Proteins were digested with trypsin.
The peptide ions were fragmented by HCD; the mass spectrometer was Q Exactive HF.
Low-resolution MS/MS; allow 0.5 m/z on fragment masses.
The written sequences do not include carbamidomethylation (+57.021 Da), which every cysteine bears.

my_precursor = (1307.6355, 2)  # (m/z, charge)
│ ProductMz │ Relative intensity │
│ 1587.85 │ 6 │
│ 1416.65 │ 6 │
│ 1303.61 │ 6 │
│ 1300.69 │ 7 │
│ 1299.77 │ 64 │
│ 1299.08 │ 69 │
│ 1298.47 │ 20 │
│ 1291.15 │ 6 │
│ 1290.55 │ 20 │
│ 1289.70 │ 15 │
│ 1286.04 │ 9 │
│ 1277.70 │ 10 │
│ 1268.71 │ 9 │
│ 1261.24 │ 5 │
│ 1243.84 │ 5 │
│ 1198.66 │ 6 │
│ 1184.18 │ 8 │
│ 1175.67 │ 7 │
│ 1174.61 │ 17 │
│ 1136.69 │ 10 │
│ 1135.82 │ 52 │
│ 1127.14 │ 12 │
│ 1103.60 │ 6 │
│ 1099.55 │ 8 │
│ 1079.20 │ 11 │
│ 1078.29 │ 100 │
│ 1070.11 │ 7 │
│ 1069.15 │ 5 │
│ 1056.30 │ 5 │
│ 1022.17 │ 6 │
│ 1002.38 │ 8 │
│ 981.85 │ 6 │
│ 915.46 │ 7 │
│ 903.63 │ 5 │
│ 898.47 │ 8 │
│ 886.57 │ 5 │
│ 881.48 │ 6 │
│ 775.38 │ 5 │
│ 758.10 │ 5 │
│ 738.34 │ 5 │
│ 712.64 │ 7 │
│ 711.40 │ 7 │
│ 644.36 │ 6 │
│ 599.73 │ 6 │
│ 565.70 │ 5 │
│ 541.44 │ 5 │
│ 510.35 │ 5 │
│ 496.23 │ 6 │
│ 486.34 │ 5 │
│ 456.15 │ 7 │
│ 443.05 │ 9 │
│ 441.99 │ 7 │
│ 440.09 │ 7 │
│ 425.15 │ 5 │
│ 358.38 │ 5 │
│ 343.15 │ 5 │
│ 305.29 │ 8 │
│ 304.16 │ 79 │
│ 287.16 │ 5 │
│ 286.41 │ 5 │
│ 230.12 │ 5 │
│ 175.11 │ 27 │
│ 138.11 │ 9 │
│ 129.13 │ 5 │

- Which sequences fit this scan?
  QTDDLRGEIAVLEATVQNNQDER
Confidence: very strong
Competing matches: none found

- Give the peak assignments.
  175.11	y1
304.16	y2
775.38	y6
1002.38	y8
1103.60	y9
1174.61	y10
1303.61	y11
1416.65	y12
1078.29	y19++
1135.82	y20++
1243.84	y22++
230.12	b2
915.46	b8
1099.55	b10
1198.66	b11
287.16	y2-NH3
644.36	y5-NH3
1184.18	y21-H2O++
443.05	b4-NH3
711.40	b6-H2O
898.47	b8-NH3
1299.08	precursor-H2O++
1175.67	y10 isotope

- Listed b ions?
  b2, b8, b10 and b11.